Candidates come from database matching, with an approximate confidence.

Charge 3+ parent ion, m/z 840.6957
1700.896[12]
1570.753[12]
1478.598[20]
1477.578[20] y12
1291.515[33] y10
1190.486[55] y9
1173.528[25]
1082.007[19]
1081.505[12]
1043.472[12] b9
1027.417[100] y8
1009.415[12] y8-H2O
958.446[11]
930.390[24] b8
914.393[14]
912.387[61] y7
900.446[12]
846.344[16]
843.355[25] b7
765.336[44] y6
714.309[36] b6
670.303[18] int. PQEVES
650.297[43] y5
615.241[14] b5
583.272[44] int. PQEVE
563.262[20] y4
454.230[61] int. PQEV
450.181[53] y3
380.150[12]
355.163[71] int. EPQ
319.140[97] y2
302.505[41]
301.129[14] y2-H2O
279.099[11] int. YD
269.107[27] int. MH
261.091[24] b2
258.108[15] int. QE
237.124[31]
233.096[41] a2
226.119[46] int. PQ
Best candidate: MEPQEVESLGETYDFDSIMHY, 99%
Mods: none
Molecular formula: C110H158N24O40S2
Monoisotopic mass: 2519.0509 Da
Mass error: +5.7 ppm
Bonds covered: 15 of 20
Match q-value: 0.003
Species: Homo sapiens
Measured neutral mass: 2519.065 Da
Stretches of unproven order: M1-E2, P3-E5, G10-E11, H20-Y21

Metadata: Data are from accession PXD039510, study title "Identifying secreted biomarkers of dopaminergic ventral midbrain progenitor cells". Sample from Homo sapiens. Sample details: method: label-free LC-MS/MS, Q Exactive HF-X. Protease used: trypsin. Fragmentation: HCD.